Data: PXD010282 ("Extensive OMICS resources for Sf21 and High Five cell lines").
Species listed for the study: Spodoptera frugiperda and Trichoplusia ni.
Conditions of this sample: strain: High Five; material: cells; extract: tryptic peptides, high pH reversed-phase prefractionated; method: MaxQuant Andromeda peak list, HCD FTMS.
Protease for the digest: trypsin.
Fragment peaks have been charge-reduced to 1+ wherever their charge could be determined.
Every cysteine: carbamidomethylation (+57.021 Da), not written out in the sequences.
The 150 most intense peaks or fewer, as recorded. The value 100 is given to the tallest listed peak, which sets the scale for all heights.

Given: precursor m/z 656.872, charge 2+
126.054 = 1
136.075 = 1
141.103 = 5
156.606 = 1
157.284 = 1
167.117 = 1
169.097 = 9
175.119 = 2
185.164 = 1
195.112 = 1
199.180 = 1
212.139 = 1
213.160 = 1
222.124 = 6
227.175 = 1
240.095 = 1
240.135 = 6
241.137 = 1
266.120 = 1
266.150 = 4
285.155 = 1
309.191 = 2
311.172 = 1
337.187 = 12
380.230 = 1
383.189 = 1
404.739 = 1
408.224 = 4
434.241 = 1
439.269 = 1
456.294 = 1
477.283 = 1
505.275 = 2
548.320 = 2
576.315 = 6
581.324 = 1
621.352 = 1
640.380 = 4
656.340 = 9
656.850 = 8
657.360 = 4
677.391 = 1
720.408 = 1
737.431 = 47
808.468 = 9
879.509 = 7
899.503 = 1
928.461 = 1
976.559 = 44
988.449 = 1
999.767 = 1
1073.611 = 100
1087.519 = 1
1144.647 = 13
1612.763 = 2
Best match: APAPPAAPPSPALR
Match probability: 99%
Elemental formula: C60H97N17O16
Calculated mass: 1311.7299 Da
Matched intensity: 89%
Backbone bonds with an ion: 10 of 13
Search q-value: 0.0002
Observed mass: 1311.729 Da
Order not fixed by the main ion series: P9-S10, P11-L13
Peak identities:
141.103  a2
167.117  int. PP-CO
169.097  b2
175.119  y1
195.112  int. PP
212.139  a3
222.124  b3-H2O
240.135  b3
241.137  b3 isotope
266.150  int. PAP
309.191  a4
337.187  b4
404.739  y8++
434.241  b5
439.269  y4-NH3
456.294  y4
477.283  a6
505.275  b6
548.320  a7
576.315  b7
621.352  y13++
640.380  y6
720.408  y7-NH3
737.431  y7
808.468  y8
879.509  y9
976.559  y10
1073.611  y11
1144.647  y12